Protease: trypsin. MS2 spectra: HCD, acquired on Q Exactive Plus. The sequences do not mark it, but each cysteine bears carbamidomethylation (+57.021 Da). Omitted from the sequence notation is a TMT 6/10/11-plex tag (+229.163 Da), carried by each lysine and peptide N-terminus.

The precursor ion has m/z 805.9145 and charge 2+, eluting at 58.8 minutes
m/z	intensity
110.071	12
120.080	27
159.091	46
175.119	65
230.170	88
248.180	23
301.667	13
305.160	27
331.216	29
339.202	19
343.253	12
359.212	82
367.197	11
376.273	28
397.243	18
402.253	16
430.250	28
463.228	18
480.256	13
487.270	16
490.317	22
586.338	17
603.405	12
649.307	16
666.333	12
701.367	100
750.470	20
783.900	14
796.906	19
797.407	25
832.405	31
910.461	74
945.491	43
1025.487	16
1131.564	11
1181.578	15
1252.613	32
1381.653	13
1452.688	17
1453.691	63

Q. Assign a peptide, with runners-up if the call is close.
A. EAGVDMLWGTFR (high, 99%)

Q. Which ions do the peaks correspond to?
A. 175.12 = y1; 480.26 = y4; 666.33 = y5; 910.46 = y7; 1025.49 = y8; 1181.58 = y10; 1252.61 = y11; 359.21 = b1; 430.25 = b2; 487.27 = b3; 586.34 = b4; 701.37 = b5; 832.41 = b6; 945.49 = b7; 1131.56 = b8; 305.16 = y2-NH3; 463.23 = y4-NH3; 649.31 = y5-NH3; 331.22 = a1; 402.25 = a2; 796.91 = parent-H2O^2; 797.41 = parent-NH3^2; 120.08 = imm F; 159.09 = imm W; 230.17 = whole tag